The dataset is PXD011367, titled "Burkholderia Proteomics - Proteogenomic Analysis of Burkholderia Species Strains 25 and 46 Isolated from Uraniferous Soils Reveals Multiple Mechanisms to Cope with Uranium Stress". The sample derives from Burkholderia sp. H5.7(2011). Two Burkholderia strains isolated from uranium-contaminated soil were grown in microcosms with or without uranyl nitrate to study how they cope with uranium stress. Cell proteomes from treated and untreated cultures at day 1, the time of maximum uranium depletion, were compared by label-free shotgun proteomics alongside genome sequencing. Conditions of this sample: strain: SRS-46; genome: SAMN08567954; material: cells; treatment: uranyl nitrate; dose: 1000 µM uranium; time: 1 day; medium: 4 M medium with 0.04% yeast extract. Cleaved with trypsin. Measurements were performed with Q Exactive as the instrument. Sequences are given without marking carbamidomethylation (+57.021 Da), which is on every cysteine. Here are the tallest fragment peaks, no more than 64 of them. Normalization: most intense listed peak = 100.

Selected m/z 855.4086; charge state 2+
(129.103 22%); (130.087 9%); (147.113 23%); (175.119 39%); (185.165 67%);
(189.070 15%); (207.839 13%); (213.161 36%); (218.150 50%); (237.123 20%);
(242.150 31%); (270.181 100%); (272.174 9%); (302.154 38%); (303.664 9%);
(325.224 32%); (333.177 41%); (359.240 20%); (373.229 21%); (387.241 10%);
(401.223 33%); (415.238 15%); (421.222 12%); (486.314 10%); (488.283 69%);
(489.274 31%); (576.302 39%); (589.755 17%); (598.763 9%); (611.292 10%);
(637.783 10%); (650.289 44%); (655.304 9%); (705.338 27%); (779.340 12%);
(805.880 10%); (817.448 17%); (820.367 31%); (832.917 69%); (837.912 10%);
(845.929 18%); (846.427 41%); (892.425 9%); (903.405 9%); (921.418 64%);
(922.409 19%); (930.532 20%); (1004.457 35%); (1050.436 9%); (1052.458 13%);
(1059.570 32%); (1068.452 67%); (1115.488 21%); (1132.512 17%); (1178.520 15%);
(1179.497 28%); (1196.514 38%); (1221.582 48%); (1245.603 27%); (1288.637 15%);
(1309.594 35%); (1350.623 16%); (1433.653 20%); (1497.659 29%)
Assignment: VLGMLQM(+15.99)TDESGVDAK (near certain)
Molecular formula: C70H120N18O27S2
Monoisotopic mass: 1708.8012 Da
Cleavages seen: 14 of 15
Residues whose order the peaks leave open: G12-V13
Explained peaks: 147.113 -> y1; 218.150 -> y2; 333.177 -> y3; 489.274 -> y5; 576.302 -> y6; 705.338 -> y7; 820.367 -> y8; 921.418 -> y9; 1068.452 -> y10; 1196.514 -> y11; 598.763 -> y11^2+; 1309.594 -> y12; 655.304 -> y12^2+; 1497.659 -> y14; 805.880 -> y15^2+; 213.161 -> b2; 270.181 -> b3; 401.223 -> b4; 129.103 -> y1-18; 130.087 -> y1-17; 903.405 -> y9-18; 1004.457 -> y10-64; 1050.436 -> y10-18; 1132.512 -> y11-64; 1178.520 -> y11-18; 1179.497 -> y11-17; 589.755 -> y11-18^2+; 1245.603 -> y12-64; 1433.653 -> y14-64; 185.165 -> a2; 373.229 -> a4; 189.070 -> internal-GM; 242.150 -> internal-LQ; 302.154 -> internal-LGM; 415.238 -> internal-LGML